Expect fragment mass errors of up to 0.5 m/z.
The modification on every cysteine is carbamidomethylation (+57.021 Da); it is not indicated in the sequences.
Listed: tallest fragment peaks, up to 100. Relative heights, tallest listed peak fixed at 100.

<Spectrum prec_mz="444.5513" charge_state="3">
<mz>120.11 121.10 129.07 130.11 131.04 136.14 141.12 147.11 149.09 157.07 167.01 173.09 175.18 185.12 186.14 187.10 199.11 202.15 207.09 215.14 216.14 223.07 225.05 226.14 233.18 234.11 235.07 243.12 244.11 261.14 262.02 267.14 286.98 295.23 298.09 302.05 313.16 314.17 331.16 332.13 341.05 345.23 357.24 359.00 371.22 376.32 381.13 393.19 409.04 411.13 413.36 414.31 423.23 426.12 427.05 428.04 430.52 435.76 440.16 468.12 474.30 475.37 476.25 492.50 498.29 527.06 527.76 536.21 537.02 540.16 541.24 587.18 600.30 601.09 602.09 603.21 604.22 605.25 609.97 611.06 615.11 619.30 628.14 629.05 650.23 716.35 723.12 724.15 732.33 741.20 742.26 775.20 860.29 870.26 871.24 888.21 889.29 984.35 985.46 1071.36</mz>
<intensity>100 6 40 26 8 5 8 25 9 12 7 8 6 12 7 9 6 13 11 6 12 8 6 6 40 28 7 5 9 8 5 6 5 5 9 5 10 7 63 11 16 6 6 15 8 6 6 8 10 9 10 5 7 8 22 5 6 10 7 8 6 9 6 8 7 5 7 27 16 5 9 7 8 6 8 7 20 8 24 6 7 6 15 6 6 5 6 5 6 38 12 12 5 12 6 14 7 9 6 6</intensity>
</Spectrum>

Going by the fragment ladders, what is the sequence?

The precursor appears at m/z 444.5513 with charge 3+; its neutral mass is 1330.632 Da.

y ladder as read from the C-terminus, with water plus a proton (19.018) as the base:
y1 147.11: +128.09 = K/Q
y3 331.16: +184.05 = a gap (could be A + L/I, or P + S, in either order)
y5 604.22: +273.06 = a gap (could be C(+57.02) + L/I, or S + W, in either order)
y6 741.20: +136.98 = H
y7 870.26: +129.06 = E
y8 984.35: +114.09 = N
y9 1071.36: +87.01 = S
MH+ minus the last y ion: 260.28 = a gap (could be E + M, or F + L/I, or L/I + M(+15.99), or P + Y, in either order)

b ladder as read from the N-terminus, with a proton (1.007) as the base:
b2 261.14: +260.13 = a gap (could be E + M, or F + L/I, or L/I + M(+15.99), or P + Y, in either order)
b? 888.21: +627.07 = a stretch that the mass alone does not identify

b 888.21 plus y 604.22 differs from the neutral mass plus two protons by 159.78 = C(+57.02)
b 888.21 plus y 331.16 differs from the neutral mass plus two protons by 113.28 = L/I

Putting the steps together: {260.13}SNEHCL{184.05}(K/Q). This is not a full sequence. I and L are not distinguished.

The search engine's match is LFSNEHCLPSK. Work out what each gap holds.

Gap 260.13 -> LF (260.152)
Gap 184.05 -> PS (184.085)
Total: 1330.634 Da calculated, 1330.632 Da from the precursor.

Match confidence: firm
Peak identities:
* 120.11 = imm. F
* 129.07 = y1-H2O
* 147.11 = y1
* 216.14 = y2-H2O
* 233.18 = a2
* 243.12 = b2-H2O
* 261.14 = b2
* 313.16 = y3-H2O
* 331.16 = y3
* 371.22 = y6(2+)
* 426.12 = y4-H2O
* 435.76 = y7(2+) or b7-H2O(2+)
* 536.21 = y9(2+)
* 604.22 = y5
* 605.25 = y5 iso1
* 609.97 = y10(2+)
* 741.20 = y6
* 742.26 = y6 iso1
* 870.26 = y7
* 871.24 = y7 iso1
* 888.21 = b7
* 889.29 = b7 iso1
* 984.35 = y8
* 985.46 = y8 iso1
* 1071.36 = y9